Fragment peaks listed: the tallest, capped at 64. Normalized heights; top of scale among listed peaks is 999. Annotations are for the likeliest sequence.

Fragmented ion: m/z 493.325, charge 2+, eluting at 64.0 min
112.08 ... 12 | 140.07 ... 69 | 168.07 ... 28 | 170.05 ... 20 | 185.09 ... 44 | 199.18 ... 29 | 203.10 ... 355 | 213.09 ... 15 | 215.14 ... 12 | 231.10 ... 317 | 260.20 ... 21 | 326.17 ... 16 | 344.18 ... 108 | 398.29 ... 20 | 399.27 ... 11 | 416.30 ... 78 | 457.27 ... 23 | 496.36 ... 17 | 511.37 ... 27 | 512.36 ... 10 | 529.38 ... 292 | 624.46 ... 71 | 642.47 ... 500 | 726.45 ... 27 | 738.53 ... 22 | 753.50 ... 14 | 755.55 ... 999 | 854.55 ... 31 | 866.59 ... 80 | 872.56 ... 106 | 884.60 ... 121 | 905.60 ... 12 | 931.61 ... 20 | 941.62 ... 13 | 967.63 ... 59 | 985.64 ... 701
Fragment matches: 260.20 (y2 +KL), 416.30 (y3 +R), 529.38 (y4 +I), 642.47 (y5 +L), 755.55 (y6 +L), 884.60 (y7 +E), 231.10 (b2 +TE), 344.18 (b3 +L), 457.27 (b4 +L), 726.45 (b6 +IR), 854.55 (b7 +K), 398.29 (y3-H2O), 399.27 (y3-NH3), 511.37 (y4-H2O), 512.36 (y4-NH3), 738.53 (y6-NH3), 866.59 (y7-H2O), 213.09 (b2-H2O), 326.17 (b3-H2O), 203.10 (a2), 985.64 (precursor), 496.36 (int(LLIR))
Peptide call: TELLIRKL [confident]
Calculated monoisotopic mass: 984.6332 Da
Matched intensity: 88%
Bond coverage: 7 of 7
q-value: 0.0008
Order not shown by the fragments: none

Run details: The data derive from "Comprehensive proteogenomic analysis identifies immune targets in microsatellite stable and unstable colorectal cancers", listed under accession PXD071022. The sample was taken from Homo sapiens. The sample: material: primary tumor tissue (large intestine); clinical group: colorectal adenocarcinoma; extract: HLA class I peptides (W6/32 immunoprecipitation). The peptides were measured without protease digestion. Data were collected on Orbitrap Ascend.